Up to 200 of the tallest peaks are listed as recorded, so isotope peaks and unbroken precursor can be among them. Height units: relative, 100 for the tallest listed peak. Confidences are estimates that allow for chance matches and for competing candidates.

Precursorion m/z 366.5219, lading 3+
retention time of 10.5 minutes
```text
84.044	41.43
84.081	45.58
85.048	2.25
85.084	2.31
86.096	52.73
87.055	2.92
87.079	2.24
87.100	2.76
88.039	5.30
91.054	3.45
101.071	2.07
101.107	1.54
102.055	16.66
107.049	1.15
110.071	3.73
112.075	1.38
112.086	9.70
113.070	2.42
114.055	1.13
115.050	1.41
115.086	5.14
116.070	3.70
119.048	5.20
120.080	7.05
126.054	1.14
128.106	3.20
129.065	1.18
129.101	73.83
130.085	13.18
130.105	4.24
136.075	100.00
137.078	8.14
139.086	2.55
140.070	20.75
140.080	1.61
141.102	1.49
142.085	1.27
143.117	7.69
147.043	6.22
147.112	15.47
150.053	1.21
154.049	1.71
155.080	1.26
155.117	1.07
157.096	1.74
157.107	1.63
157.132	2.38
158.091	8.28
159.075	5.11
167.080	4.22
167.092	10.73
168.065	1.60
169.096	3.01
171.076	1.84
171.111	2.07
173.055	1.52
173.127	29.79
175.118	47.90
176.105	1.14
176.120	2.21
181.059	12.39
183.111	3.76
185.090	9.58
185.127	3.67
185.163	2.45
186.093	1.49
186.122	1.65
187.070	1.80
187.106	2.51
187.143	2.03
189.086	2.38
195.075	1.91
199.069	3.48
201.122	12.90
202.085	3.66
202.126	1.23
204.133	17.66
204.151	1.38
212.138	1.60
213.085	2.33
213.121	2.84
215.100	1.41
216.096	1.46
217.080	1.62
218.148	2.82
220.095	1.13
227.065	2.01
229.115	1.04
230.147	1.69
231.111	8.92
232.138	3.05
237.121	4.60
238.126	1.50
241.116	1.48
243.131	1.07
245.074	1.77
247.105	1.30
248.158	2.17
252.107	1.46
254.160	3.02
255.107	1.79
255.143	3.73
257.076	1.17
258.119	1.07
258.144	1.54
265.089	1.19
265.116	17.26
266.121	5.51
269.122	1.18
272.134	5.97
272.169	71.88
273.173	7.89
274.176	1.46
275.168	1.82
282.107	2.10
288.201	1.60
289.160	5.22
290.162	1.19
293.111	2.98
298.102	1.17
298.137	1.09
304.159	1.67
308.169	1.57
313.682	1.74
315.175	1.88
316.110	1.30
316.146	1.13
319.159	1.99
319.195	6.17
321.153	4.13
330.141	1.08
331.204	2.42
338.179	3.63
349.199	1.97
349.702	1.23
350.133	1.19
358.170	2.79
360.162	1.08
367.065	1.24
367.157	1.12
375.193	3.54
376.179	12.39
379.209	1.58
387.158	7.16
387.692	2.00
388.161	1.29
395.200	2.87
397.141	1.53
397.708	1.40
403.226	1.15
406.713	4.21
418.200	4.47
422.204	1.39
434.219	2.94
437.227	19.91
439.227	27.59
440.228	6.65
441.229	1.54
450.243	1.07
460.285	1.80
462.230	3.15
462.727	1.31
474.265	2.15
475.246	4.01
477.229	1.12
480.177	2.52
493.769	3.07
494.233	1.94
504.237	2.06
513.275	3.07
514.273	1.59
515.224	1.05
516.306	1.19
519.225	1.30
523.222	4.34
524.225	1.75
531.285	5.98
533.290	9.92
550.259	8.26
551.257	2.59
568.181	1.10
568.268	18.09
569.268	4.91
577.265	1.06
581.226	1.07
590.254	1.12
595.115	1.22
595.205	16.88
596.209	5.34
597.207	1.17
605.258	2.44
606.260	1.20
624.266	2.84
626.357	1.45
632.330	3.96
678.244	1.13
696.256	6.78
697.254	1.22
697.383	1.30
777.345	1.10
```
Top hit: [Gln->pyro-Glu]-QVLDQLENR (confident, 98%)
Modifications: cyclisation to pyroglutamate on the N-terminus
Intensity explained: 23%
Backbone bonds with an ion: 7 of 8
Assigned peaks:
| m/z | ion |
|---|---|
| 84.04 | a1 |
| 85.05 | a1 M+1 |
| 86.10 | immonium L/I |
| 87.06 | immonium N |
| 87.10 | immonium L/I M+1 |
| 88.04 | immonium D |
| 101.07 | immonium Q |
| 102.06 | immonium E |
| 112.09 | immonium R-NH3 |
| 157.11 | y1-H2O |
| 158.09 | y1-NH3 |
| 175.12 | y1 |
| 176.12 | y1 M+1 |
| 183.11 | a2 |
| 272.13 | y2-NH3 |
| 289.16 | y2 |
| 290.16 | y2 M+1 |
| 387.69 | y6²⁺ |
| 418.20 | y3 |
| 439.23 | b4 |
| 440.23 | b4 M+1 |
| 441.23 | b4 M+2 |
| 493.77 | y8²⁺ |
| 513.28 | y4-H2O |
| 531.29 | y4 |
| 550.26 | b5-NH3 |

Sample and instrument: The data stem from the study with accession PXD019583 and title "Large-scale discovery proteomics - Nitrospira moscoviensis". The sample originates from Nitrospira moscoviensis. Experimental condition: run type: fraction series; strain: M-1; genome: NZ_CP011801.1; material: cells; medium: NOB mineral salts medium with nitrite; setting: membrane bioreactor, steady state; extract: soluble protein fraction, high pH reversed-phase fractionated; fraction: high pH fraction 1. Digest: trypsin. What were the spectra measured on? Q Exactive.